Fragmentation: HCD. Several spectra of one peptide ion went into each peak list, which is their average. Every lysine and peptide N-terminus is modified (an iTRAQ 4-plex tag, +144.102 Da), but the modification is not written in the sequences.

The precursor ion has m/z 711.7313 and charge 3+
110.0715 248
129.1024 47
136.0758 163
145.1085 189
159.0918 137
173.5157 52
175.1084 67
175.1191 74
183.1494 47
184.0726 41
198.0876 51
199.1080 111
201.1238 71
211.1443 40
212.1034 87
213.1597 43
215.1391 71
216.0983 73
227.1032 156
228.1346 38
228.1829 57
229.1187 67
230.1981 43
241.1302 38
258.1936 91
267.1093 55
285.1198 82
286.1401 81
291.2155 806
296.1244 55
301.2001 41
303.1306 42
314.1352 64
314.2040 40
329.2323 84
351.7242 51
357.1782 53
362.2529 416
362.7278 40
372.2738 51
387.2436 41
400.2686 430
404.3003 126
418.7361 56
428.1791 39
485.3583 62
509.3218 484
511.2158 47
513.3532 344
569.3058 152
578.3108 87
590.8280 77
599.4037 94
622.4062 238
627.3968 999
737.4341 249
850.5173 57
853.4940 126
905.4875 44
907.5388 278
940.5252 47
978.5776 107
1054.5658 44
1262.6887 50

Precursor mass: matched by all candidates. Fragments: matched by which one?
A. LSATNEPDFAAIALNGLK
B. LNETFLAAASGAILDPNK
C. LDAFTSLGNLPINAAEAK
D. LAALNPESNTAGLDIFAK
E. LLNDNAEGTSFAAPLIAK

Best fit: D
Ion matches (b and y): 3 for A, 2 for B, 3 for C, 16 for D and 3 for E.

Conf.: 99%
Ion assignments: 627.3968 [b5+] | 291.2155 [y1+] | 509.3218 [y3+] | 400.2686 [b3+] | 362.2529 [y2+] | 513.3532 [b4+] | 907.5388 [y7+] | 737.4341 [y5+] | 622.4062 [y4+] | 145.1085 [cleaved tag] | 227.1032 [PE internal] | 853.4940 [b7+] | 199.1080 [PE-CO internal] | 978.5776 [y8+] | 599.4037 [a5+] | 258.1936 [b1+] | 212.1034 [NP internal] | 329.2323 [b2+] | 285.1198 [SNT-H2O internal] | 286.1401 [GLD internal] | 216.0983 [NT internal] | 201.1238 [LD-CO internal] | 229.1187 [LD internal] | 314.1352 [PES internal] | 485.3583 [a4+] | 850.5173 [y6+] | 296.1244 [PES-H2O internal] | 357.1782 [AGLD internal] | 372.2738 [a3+] | 198.0876 [NT-H2O internal] | 1262.6887 [y11-H2O+] | 940.5252 [b8+] | 1054.5658 [b9+] | 230.1981 [a1+] | 303.1306 [SNT internal] | 428.1791 [NPES internal] | 228.1346 [LN internal]